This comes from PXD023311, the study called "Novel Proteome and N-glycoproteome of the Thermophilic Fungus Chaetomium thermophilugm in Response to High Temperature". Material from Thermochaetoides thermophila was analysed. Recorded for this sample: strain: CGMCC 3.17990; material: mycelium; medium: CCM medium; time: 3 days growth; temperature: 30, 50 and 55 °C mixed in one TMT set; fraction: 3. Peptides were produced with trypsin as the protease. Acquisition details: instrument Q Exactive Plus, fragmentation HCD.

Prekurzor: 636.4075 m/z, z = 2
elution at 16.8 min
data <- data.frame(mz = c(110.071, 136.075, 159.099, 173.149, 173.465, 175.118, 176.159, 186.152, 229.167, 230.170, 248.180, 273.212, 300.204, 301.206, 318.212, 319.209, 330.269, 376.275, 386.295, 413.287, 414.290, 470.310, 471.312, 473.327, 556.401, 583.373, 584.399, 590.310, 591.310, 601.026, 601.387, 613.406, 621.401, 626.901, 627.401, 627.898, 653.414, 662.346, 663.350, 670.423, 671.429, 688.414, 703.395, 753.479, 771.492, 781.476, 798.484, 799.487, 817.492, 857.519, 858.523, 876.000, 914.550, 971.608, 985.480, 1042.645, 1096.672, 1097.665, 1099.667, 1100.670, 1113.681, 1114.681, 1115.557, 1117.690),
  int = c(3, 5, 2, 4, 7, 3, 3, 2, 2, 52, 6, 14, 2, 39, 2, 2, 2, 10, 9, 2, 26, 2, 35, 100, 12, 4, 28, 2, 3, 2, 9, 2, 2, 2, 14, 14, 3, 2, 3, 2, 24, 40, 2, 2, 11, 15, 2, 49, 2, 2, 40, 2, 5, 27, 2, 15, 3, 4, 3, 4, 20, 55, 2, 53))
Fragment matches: whole tag at 230.170; y1 at 376.275; b3 at 471.312; y2 at 473.327; y3-18 at 583.373; y3 at 601.387; prec-18^2 at 627.401; prec-17^2 at 627.898; b5-18 at 653.414; b5 at 671.429; a6 at 771.492; b6-18 at 781.476; b6 at 799.487
Likeliest peptide: (tmt)-IGATVQPK(tmt)
Estimated probability: 0.45
Close rivals: (tmt)-IAGTVQPK(tmt) (confidence 0.40); anything else (confidence 0.15)